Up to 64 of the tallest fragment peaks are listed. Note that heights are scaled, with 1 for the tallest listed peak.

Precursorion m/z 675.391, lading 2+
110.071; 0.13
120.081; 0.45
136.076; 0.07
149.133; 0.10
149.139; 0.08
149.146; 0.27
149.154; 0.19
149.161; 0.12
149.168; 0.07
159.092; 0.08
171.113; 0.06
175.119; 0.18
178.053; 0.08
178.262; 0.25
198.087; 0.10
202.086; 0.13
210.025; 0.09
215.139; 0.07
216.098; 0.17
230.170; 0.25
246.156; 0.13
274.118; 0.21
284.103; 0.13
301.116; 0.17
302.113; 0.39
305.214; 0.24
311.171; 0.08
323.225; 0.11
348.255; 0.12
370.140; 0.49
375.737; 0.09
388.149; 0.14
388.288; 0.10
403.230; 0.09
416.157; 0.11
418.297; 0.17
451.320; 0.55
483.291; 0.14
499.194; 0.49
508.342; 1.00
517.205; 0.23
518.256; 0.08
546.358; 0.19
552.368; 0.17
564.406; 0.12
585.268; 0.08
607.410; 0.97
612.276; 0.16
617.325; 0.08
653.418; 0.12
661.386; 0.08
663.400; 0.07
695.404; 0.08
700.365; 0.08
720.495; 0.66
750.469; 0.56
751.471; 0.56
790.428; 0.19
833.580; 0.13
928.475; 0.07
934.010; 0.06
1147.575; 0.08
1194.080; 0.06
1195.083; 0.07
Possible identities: {"DWNTLIVGK(+304.21)": 0.99}
Formula: C56[13C]7H101N13[15N]2O17
Theoretical neutral mass: 1348.7675 Da
Matched intensity: 42%
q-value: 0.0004
Protein: Protein arginine N-methyltransferase 5 (Prmt5, Q8CIG8)
Measured neutral mass: 1348.767 Da
Annotation:
159.092 immonium W
274.118 a(2)
284.103 b(2)-18
302.113 b(2)
305.214 whole tag
416.157 b(3)
451.320 y(1)
499.194 b(4)-18
508.342 y(2)
517.205 b(4)
607.410 y(3)
612.276 b(5)-18
720.495 y(4)
833.580 y(5)

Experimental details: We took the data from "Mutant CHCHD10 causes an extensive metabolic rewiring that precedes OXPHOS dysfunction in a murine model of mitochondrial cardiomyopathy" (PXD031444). Sample: Mus musculus. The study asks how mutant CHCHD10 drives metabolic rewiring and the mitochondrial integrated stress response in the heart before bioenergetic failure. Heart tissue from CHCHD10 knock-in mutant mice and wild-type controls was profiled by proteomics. Heart tissue was minced, homogenized and lysed in 9 M urea, 50 mM Tris pH 8 with phosphatase and protease inhibitors. LC-MS/MS was run on an Orbitrap Fusion Lumos. Recorded for this sample: material: heart. Enzyme used for proteolysis: trypsin. The fragmentation method was HCD, and the measurements were made on Orbitrap Fusion Lumos.